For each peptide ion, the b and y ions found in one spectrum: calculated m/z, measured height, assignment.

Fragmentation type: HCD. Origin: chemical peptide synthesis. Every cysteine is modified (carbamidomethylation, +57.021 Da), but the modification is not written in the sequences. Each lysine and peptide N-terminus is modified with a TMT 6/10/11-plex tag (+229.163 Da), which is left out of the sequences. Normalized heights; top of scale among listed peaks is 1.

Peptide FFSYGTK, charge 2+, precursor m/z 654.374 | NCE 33
<pre>
376.2757 Th / 0.58 (y1),
377.2386 Th / 1.00 (b1),
477.3234 Th / 0.15 (y2),
524.3070 Th / 0.48 (b2),
534.3448 Th / 0.53 (y3),
611.3391 Th / 0.31 (b3),
697.4082 Th / 0.24 (y4),
774.4024 Th / 0.13 (b4),
784.4402 Th / 0.34 (y5),
831.4238 Th / 0.06 (b5),
931.5087 Th / 0.41 (y6)
</pre>

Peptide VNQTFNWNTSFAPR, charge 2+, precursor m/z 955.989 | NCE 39
<pre>
175.1190 Th / 0.28 (y1),
272.1717 Th / 0.51 (y2),
329.2386 Th / 1.00 (b1),
343.2088 Th / 0.25 (y3),
443.2816 Th / 0.58 (b2),
490.2773 Th / 0.16 (y4),
571.3401 Th / 0.46 (b3),
577.3093 Th / 0.22 (y5),
672.3878 Th / 0.44 (b4),
678.3569 Th / 0.17 (y6),
792.3999 Th / 0.21 (y7),
819.4562 Th / 0.31 (b5),
933.4991 Th / 0.59 (b6),
978.4792 Th / 0.16 (y8),
1092.5221 Th / 0.19 (y9),
1119.5785 Th / 0.16 (b7),
1233.6213 Th / 0.09 (b8),
1239.5906 Th / 0.20 (y10),
1334.6691 Th / 0.04 (b9),
1340.6382 Th / 0.16 (y11),
1421.7010 Th / 0.03 (b10),
1468.6968 Th / 0.08 (y12),
1582.7397 Th / 0.15 (y13),
1736.8594 Th / 0.03 (b13)
</pre>

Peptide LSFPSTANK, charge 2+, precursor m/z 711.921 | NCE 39
<pre>
343.2543 Th / 0.62 (b1),
376.2757 Th / 0.28 (y1),
423.7478 Th / 0.06 (y6++),
430.2863 Th / 0.85 (b2),
490.3187 Th / 0.27 (y2),
497.2820 Th / 0.02 (y7++),
561.3558 Th / 0.22 (y3),
577.3547 Th / 0.54 (b3),
662.4034 Th / 0.14 (y4),
674.4075 Th / 0.04 (b4),
749.4355 Th / 0.14 (y5),
761.4395 Th / 0.07 (b5),
846.4882 Th / 1.00 (y6),
862.4872 Th / 0.08 (b6),
933.5243 Th / 0.07 (b7),
993.5566 Th / 0.18 (y7),
1047.5673 Th / 0.07 (b8),
1080.5887 Th / 0.30 (y8)
</pre>

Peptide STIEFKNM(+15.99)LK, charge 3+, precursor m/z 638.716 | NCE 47
<pre>
317.2022 Th / 0.71 (b1),
376.2757 Th / 0.86 (y1),
418.2499 Th / 1.00 (b2),
489.3598 Th / 0.47 (y2),
531.3340 Th / 0.45 (b3),
582.8551 Th / 0.17 (b6++),
639.8765 Th / 0.19 (b7++),
660.3766 Th / 0.96 (b4),
807.4450 Th / 0.24 (b5),
1164.7029 Th / 0.05 (b6),
1538.8652 Th / 0.07 (b9)
</pre>

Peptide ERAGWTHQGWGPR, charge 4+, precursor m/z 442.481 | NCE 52
<pre>
136.5895 Th / 0.03 (y2++),
175.1190 Th / 1.00 (y1),
258.1606 Th / 0.44 (b2++),
272.1717 Th / 0.34 (y2),
293.6791 Th / 0.08 (b3++),
322.1899 Th / 0.33 (b4++),
329.1932 Th / 0.98 (y3),
359.2128 Th / 0.45 (b1),
415.2296 Th / 0.13 (b5++),
465.7534 Th / 0.09 (b6++),
470.2375 Th / 0.02 (y12+++),
572.2939 Th / 0.40 (y5),
586.3510 Th / 0.04 (b3),
643.3725 Th / 0.16 (b4),
700.3525 Th / 0.09 (y6),
748.3732 Th / 0.08 (b11++),
829.4518 Th / 0.04 (b5),
930.4995 Th / 0.03 (b6)
</pre>

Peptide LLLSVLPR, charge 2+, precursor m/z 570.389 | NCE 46
<pre>
175.1190 Th / 0.37 (y1),
272.1717 Th / 0.43 (y2),
343.2543 Th / 0.66 (b1),
456.3383 Th / 0.65 (b2),
484.3242 Th / 0.09 (y4),
569.4224 Th / 0.59 (b3),
571.3562 Th / 0.12 (y5),
656.4544 Th / 1.00 (b4),
684.4403 Th / 0.14 (y6),
755.5228 Th / 0.16 (b5),
797.5244 Th / 0.19 (y7),
868.6069 Th / 0.03 (b6)
</pre>

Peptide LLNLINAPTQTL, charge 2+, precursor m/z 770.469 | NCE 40
<pre>
132.1019 Th / 0.10 (y1),
233.1496 Th / 0.07 (y2),
343.2543 Th / 0.29 (b1),
361.2082 Th / 0.02 (y3),
456.3383 Th / 0.26 (b2),
462.2558 Th / 0.01 (y4),
559.3086 Th / 0.04 (y5),
570.3813 Th / 0.96 (b3),
683.4653 Th / 1.00 (b4),
796.5494 Th / 0.38 (b5),
910.5923 Th / 0.42 (b6),
981.6295 Th / 0.15 (b7)
</pre>